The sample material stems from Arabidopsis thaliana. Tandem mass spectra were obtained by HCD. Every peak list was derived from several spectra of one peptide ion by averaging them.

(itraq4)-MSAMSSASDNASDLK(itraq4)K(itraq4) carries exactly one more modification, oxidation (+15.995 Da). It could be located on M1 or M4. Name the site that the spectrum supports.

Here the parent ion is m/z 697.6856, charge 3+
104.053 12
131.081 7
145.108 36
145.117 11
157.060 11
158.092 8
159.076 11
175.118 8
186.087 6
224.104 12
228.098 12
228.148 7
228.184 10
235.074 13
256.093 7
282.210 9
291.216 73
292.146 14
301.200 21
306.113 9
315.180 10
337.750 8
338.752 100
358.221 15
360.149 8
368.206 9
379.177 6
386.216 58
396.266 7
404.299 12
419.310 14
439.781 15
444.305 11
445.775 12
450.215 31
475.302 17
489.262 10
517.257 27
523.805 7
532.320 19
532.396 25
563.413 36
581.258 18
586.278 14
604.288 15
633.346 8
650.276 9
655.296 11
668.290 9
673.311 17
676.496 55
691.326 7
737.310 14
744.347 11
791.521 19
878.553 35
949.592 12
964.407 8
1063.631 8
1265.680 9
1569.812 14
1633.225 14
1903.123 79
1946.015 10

The location is M1: (itraq4)-M(ox)SAMSSASDNASDLK(itraq4)K(itraq4). b1 at 292.146, b2 at 379.177 and b3 at 450.215 can be explained by M1 but not by M4.

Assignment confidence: confident
Marked peaks:
338.752  y3 2+
291.216  y1
386.216  b3-CH4SO
676.496  y3
563.413  y2
145.108  intact tag
878.553  y5
450.215  b3
517.257  b4-CH4SO
791.521  y4
532.320  y7 2+
581.258  b4
475.302  y6 2+
439.781  y5 2+
604.288  b5-CH4SO
737.310  b6-H2O
292.146  b1
949.592  y6
104.053  imm M
159.076  int(SA)
315.180  b2-CH4SO
1265.680  y9
650.276  b5-H2O
282.210  y2 2+
668.290  b5
306.113  int(MSS)
964.407  b9-CH4SO
633.346  y9 2+
158.092  int(NA-CO)
1063.631  y7
131.081  int(SA-CO)
691.326  b6-CH4SO
396.266  y4 2+
523.805  y7-NH3 2+
379.177  b2
186.087  int(NA)